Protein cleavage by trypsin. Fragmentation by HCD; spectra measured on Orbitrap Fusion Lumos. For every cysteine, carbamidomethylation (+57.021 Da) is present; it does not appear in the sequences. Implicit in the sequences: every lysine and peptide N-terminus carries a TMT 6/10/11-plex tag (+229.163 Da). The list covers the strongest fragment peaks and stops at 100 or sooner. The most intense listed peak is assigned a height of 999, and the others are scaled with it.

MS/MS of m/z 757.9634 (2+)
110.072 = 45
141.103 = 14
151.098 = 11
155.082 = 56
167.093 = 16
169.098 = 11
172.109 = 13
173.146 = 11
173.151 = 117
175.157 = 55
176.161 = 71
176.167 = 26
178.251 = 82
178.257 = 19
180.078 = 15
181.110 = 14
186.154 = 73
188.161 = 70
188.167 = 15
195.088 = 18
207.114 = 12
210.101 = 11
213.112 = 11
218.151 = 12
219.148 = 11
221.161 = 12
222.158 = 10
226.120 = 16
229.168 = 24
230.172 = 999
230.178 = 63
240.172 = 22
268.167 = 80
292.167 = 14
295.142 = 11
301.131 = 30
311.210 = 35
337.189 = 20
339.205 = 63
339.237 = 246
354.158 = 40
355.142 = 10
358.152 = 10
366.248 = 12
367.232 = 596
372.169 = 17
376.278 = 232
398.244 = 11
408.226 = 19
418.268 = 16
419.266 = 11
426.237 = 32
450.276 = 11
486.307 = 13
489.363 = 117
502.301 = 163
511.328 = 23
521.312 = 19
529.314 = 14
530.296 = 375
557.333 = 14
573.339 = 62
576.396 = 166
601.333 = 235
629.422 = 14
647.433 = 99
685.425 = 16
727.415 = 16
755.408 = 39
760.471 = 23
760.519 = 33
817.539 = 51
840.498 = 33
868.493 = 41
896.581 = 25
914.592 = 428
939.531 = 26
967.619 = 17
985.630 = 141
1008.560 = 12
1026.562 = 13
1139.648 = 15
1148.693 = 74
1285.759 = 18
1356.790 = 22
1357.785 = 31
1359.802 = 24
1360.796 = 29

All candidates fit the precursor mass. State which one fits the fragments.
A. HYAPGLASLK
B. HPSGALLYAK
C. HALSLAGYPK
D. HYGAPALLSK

It's A: HYAPGLASLK.

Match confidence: 0.99
Peak labels: 110.072: imm H; 141.103: internal AP-CO; 155.082: internal PG; 169.098: internal AP; 226.120: internal APG; 230.172: whole tag; 268.167: internal PGL; 339.205: internal APGL; 339.237: a1+; 367.232: b1+; 376.278: y1+; 426.237: internal PGLAS; 489.363: y2+; 502.301: a2+; 530.296: b2+; 573.339: a3+; 576.396: y3+; 601.333: b3+; 629.422: y4-H2O+; 647.433: y4+; 727.415: a5+; 755.408: b5+; 760.519: y5+; 817.539: y6+; 840.498: a6+; 868.493: b6+; 896.581: y7-H2O+; 914.592: y7+; 939.531: b7+; 967.619: y8-H2O+; 985.630: y8+; 1008.560: b8-H2O+; 1026.562: b8+; 1139.648: b9+; 1148.693: y9+